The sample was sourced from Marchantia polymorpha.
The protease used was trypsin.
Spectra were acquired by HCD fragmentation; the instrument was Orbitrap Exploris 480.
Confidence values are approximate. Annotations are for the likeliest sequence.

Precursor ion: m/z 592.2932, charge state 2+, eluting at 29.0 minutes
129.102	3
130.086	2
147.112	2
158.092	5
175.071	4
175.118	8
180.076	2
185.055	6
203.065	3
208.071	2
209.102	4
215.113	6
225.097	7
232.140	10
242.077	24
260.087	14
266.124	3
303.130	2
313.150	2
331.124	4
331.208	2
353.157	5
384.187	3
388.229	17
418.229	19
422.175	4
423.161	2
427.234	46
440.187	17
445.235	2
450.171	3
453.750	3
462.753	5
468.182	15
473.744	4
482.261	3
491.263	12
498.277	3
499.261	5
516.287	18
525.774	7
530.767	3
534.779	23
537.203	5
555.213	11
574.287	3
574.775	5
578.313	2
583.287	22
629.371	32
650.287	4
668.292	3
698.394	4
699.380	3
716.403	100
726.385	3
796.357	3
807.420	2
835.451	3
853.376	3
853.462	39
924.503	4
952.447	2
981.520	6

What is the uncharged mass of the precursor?
1182.572 Da, which is the difference m/z − 1.00728 multiplied by 2.

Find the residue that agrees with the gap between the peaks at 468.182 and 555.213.
A difference of 87.031 is observed; it matches serine (S), residue mass 87.032.

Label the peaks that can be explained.
158.092 is y1-NH3, 175.071 is a2, 175.118 is y1, 185.055 is b2-H2O, 203.065 is b2, 209.102 is int. AH, 215.113 is y2-NH3, 225.097 is int. HS, 232.140 is y2, 242.077 is b3-H2O, 260.087 is b3, 266.124 is int. GAH, 303.130 is a4, 331.124 is b4, 331.208 is y3, 353.157 is int. SGAH, 388.229 is y4, 418.229 is y8-H2O²⁺, 427.234 is y8²⁺, 440.187 is a5, 450.171 is b5-H2O, 453.750 is y9-H2O²⁺, 462.753 is y9²⁺, 468.182 is b5, 482.261 is y10-H2O²⁺, 491.263 is y10²⁺, 499.261 is y5-NH3, 516.287 is y5, 525.774 is y11-H2O²⁺, 534.779 is y11²⁺, 537.203 is b6-H2O, 555.213 is b6, 583.287 is p-H2O²⁺, 629.371 is y6, 650.287 is b7-H2O, 668.292 is b7, 698.394 is y7-H2O, 699.380 is y7-NH3, 716.403 is y7, 796.357 is b8, 835.451 is y8-H2O, 853.376 is b9, 853.462 is y8, 924.503 is y9, 952.447 is b10, 981.520 is y10

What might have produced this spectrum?
DSGAHSLQGVGR
Match confidence: 99%